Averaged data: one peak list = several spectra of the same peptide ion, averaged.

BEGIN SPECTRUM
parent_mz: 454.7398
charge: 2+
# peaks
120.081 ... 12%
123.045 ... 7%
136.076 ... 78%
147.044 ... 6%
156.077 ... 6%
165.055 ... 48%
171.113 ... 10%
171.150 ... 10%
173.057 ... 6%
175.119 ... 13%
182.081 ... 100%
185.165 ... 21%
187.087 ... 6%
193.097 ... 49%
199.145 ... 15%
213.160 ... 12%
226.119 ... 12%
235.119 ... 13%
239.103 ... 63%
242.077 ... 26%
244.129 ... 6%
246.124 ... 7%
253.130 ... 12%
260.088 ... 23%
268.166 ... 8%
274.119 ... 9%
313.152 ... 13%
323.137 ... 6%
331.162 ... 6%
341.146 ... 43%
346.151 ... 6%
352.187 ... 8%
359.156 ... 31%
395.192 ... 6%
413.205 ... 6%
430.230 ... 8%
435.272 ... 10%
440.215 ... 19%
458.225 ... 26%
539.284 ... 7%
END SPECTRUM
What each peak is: y1 182.08 | Y immonium 136.08 | y2 239.10 | b4-H2O 341.15 | b4 359.16 | b3-H2O 242.08 | b5 458.23 | b3 260.09 | internal VL-CO 185.17 | b5-H2O 440.22 | internal VV 199.15 | internal VL 213.16 | internal GSV-H2O 226.12 | internal LG 171.11 | internal VV-CO 171.15 | y3 352.19 | a5 430.23 | b6-H2O 539.28 | internal GSV 244.13 | b2 173.06 | a4 331.16
Interpretation: DGSVVVLGY
Match confidence: secure, 99%
Modifications: none
Molecular formula: C41H65N9O14
Theoretical neutral mass: 907.4651 Da
Protein: Outer membrane protein A (ompA, P0A910)
Position in protein: 252-260

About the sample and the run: This sample is of Escherichia coli origin. Acquired with HCD fragmentation.